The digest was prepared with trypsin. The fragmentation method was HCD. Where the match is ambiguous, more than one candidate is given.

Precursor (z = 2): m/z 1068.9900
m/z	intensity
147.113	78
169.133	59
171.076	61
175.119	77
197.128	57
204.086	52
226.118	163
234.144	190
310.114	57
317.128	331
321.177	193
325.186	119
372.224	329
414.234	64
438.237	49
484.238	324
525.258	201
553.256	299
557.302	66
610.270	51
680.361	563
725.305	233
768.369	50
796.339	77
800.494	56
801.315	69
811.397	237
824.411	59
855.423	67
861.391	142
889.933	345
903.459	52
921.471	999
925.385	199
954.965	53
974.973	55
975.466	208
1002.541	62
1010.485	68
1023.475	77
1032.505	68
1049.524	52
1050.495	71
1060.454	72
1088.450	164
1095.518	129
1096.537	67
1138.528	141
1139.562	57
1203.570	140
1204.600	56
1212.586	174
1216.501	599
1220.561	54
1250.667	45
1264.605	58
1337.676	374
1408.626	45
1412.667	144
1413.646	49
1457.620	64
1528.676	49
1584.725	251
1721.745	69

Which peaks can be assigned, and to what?
147.113 is y1 +K, 234.144 is y2 +S, 321.177 is y3 +S, 484.238 is y4 +Y, 680.361 is y6 +PV, 824.411 is y8 +GS, 921.471 is y9 +P, 1049.524 is y10 +Q, 525.258 is y10^2, 1212.586 is y11 +Y, 1412.667 is y13 +AE, 1584.725 is y15 +GN(deam), 1721.745 is y16 +H, 861.391 is y16^2, 317.128 is b3 +GVC(cam), 553.256 is b5 +VH, 610.270 is b6 +G, 725.305 is b7 +N(deam), 796.339 is b8 +A, 925.385 is b9 +E, 1088.450 is b10 +Y, 1216.501 is b11 +Q, 1457.620 is b14 +PGS, 903.459 is y9-18, 1032.505 is y10-17, 1060.454 is precursor-17^2, 169.133 is internal PV-28, 197.128 is internal PV, 226.118 is internal QP, 310.114 is internal HGN(deam), 438.237 is internal PGSPV

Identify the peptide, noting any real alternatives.
GVC(cam)VHGN(deam)AEYQPGSPVYSSK
Assignment confidence: almost certain